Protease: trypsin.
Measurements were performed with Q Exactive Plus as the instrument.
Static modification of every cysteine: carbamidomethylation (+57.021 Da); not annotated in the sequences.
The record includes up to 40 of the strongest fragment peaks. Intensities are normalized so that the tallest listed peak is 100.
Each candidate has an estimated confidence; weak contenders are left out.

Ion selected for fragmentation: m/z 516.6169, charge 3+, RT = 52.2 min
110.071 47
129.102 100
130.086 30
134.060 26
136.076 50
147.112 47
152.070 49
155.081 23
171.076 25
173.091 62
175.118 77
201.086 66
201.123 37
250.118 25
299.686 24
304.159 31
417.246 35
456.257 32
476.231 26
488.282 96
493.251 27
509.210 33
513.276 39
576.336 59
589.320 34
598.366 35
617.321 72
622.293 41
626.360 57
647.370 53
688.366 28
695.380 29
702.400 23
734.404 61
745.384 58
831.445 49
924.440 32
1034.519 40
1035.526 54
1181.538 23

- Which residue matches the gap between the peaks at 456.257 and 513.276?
  Measured gap 57.019 versus residue mass 57.021: a match to glycine (G).

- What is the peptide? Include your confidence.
  1. IARDGLSTSATTNLK (very strong)

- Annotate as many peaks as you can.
  y1 = 147.112 | y5 = 576.336 | y6 = 647.370 | y7 = 734.404 | b4 = 456.257 | b5 = 513.276 | b6 = 626.360 | y1-18 = 129.102 | y1-17 = 130.086 | b7-18 = 695.380 | a6 = 598.366

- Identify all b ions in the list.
  b4, b5 and b6.

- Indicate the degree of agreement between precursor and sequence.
  Theoretical m/z = 516.6178, thus error = -1.7 ppm.

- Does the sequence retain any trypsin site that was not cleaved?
  Yes, 1; the enzyme did not cut after R3.